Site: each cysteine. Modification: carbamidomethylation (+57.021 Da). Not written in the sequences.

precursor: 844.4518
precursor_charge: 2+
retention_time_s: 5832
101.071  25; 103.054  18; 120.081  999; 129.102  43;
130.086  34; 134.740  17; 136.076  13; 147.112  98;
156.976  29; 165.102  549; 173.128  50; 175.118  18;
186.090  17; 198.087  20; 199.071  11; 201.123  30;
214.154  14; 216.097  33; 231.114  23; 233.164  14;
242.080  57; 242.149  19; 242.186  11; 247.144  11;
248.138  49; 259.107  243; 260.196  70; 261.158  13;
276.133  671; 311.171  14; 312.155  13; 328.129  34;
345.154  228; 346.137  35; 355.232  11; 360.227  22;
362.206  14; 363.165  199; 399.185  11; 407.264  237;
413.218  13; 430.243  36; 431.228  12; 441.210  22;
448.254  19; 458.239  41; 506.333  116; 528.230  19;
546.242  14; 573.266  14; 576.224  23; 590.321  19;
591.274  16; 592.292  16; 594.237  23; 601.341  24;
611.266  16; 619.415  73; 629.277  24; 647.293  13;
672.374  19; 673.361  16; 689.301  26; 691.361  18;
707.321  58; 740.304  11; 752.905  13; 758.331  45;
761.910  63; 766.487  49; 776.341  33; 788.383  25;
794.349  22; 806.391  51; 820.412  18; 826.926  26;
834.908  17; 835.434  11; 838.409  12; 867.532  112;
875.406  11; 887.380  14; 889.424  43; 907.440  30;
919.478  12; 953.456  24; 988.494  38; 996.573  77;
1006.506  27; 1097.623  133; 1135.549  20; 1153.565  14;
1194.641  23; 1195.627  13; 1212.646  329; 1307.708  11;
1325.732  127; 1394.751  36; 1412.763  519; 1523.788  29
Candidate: FQSIDTETFLVFLK
How sure: 0.99
Molecular formula: C81H122N16O23 | Calculated mass: 1686.8869 Da | Precursor mass error: +1.3 ppm | Bond coverage: 12 of 13 | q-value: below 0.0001 | Order not fixed by the main ion series: F1-Q2
Annotation:
101.07,immonium Q
120.08,immonium F
129.10,y1-H2O
130.09,y1-NH3
147.11,y1
173.13,int. SI-CO
198.09,int. QS-H2O
201.12,int. SI
216.10,int. QS
233.16,int. FL-CO
242.19,y2-H2O
247.14,int. VF
248.14,a2
259.11,b2-NH3
260.20,y2
261.16,int. FL
276.13,b2
345.15,b3-H2O
346.14,b3-NH3
360.23,int. FLV
362.21,int. TFL
363.17,b3
407.26,y3
458.24,b4-H2O
506.33,y4
573.27,b5-H2O
591.27,b5
619.42,y5
761.91,y13-H2O++
766.49,y6
867.53,y7
996.57,y8
1097.62,y9
1194.64,y10-H2O
1195.63,y10-NH3
1212.65,y10
1325.73,y11
1394.75,y12-H2O
1412.76,y12

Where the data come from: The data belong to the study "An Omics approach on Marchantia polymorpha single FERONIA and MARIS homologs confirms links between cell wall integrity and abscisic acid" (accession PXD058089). The analysed material came from Marchantia polymorpha. The study compares Marchantia polymorpha knock-down mutants of the FERONIA homolog (Mpfer-1) and the MARIS homolog (Mpmri-1) with wild-type Tak-1 and Tak-2 by transcriptomics and proteomics. It asks how these cell wall integrity components regulate defense and abscisic acid responses. The sample: run type: fraction series; material: thallus with rhizoids; pooled conditions: Tak-1, Tak-2, Mpfer-1, Mpmri-1; extract: strong cation exchange fractionation; fraction: SCX fraction 8. Digestion: trypsin. Recorded with HCD fragmentation (instrument: Q Exactive Plus).